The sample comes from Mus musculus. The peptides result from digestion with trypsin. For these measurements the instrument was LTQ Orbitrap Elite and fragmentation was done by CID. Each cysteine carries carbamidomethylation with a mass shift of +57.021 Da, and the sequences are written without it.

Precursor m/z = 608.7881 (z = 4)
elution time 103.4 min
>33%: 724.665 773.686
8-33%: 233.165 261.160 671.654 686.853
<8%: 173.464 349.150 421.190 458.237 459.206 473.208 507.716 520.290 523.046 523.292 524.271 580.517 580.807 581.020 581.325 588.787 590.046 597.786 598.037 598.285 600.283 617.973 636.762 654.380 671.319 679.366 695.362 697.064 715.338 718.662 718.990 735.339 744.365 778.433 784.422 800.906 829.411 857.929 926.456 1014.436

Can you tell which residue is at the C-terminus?
R = arginine.

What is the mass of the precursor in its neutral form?
(m/z − 1.00728) × 4 = 2431.123 Da.

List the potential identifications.
IFCCHGGLS(fo)PDLQSMEQIRR
Confidence in the match: probable, 90%

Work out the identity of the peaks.
524.271 y8++ | 580.807 y9++ +L | 686.853 y11++ +PD | 458.237 y11+++ | 744.365 y12++ +S(fo) | 800.906 y13++ +L | 829.411 y14++ +G | 857.929 y15++ +G | 926.456 y16++ +H | 617.973 y16+++ | 671.319 y17+++ +C | 724.665 y18+++ +C | 773.686 y19+++ +F | 580.517 y19++++ | 261.160 b2 +IF | 421.190 b3 +C | 473.208 b8++ | 636.762 b11++ +S(fo)PD | 233.165 a2 | 671.654 y17+++ M+1